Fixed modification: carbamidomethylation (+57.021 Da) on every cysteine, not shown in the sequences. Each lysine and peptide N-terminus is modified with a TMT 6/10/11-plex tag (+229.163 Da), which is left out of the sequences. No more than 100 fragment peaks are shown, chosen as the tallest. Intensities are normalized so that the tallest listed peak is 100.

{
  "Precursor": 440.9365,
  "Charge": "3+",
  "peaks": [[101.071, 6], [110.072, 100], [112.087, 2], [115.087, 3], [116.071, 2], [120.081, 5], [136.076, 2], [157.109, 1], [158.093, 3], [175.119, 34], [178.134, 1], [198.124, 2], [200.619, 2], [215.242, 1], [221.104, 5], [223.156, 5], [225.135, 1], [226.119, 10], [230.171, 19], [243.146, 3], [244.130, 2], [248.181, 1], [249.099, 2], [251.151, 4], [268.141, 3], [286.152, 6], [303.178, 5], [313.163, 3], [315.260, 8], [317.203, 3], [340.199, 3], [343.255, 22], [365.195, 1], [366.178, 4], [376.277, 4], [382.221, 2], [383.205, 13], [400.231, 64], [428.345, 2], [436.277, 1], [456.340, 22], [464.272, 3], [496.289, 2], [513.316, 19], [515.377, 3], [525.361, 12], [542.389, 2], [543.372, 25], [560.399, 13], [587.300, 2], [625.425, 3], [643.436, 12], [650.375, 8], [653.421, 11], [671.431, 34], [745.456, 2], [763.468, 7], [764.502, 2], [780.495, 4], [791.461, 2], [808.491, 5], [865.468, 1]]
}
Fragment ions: 175.119 [y1] | 303.178 [y2] | 400.231 [y3] | 200.619 [y3++] | 513.316 [y4] | 650.375 [y5] | 865.468 [y7] | 343.255 [b1] | 456.340 [b2] | 543.372 [b3] | 671.431 [b4] | 808.491 [b5] | 157.109 [y1-H2O] | 158.093 [y1-NH3] | 286.152 [y2-NH3] | 382.221 [y3-H2O] | 383.205 [y3-NH3] | 496.289 [y4-NH3] | 525.361 [b3-H2O] | 653.421 [b4-H2O] | 791.461 [b5-NH3] | 315.260 [a1] | 428.345 [a2] | 515.377 [a3] | 643.436 [a4] | 780.495 [a5] | 198.124 [int. PQ-CO] | 223.156 [int. HL-CO] | 226.119 [int. PQ] | 251.151 [int. HL] | 101.071 [imm. Q] | 110.072 [imm. H] | 112.087 [imm. R-NH3] | 230.171 [tag ion]
Sequences that fit:
  LLSQHLPQR [0.99]
Chemical formula: C56[13C]4H102N17[15N]O15
Monoisotopic mass: 1319.7877 Da
Precursor mass error: +0.0 ppm
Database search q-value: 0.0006

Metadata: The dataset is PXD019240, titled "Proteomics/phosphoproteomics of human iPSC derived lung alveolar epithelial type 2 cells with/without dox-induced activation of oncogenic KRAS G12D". Biological source: Homo sapiens. Recorded for this sample: strain: iPSC line with NKX2-1 GFP and SFTPC tdTomato reporters; material: iPSC-derived alveolar epithelial type 2 cells; genotype: doxycycline-inducible KRAS G12D in AAVS1; extract: whole proteome; tmt mix: doxycycline vs vehicle. The proteins had been digested by trypsin. Acquisition instrument: Q Exactive HF-X. Peaks come from MaxQuant's processed lists, in which most multiply charged fragments are given as 1+.